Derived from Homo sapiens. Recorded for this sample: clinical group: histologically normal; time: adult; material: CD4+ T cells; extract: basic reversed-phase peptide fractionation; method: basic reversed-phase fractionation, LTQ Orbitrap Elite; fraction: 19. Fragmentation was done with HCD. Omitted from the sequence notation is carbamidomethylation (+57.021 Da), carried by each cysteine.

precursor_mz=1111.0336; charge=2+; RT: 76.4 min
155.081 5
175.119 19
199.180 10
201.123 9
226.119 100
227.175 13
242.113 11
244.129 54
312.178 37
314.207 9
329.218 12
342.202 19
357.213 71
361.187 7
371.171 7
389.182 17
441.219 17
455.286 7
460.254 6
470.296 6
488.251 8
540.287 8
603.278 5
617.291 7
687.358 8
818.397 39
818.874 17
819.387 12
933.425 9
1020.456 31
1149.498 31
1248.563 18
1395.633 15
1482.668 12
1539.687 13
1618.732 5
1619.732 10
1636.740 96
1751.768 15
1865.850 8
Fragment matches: y1 +R 175.12; y2 +H 312.18; y3 +E 441.22; y4 +V 540.29; y5 +F 687.36; y6 +M 818.40; y7 +D 933.43; y8 +S 1020.46; y9 +E 1149.50; y10 +V 1248.56; y11 +F 1395.63; y12 +S 1482.67; y13 +G 1539.69; y14 +P 1636.74; y14^2 818.87; y15 +D 1751.77; b2 +(carb)-SL 244.13; b3 +L 357.21; b4 +L 470.30; y14-H2O 1618.73; b2-H2O 226.12; a3 329.22; int(PG) 155.08; int(LL-CO) 199.18; int(LL) 227.18; int(PGS) 242.11; int(LLD) 342.20; int(PGSF) 389.18; int(LLLD) 455.29; int(PGSFV) 488.25; int(PGSFVE) 617.29; y14-H2O isotope 1619.73
Candidate: (carb)-SLLLDPGSFVESDMFVEHR - confident, 99%
Calculated mass: 2220.0521 Da; Error: +0.2 ppm; Backbone bonds with an ion: 17 of 18; Protein's organism: Homo sapiens; Precursor neutral mass: 2220.053 Da; Residues the ladder does not order: S1-L2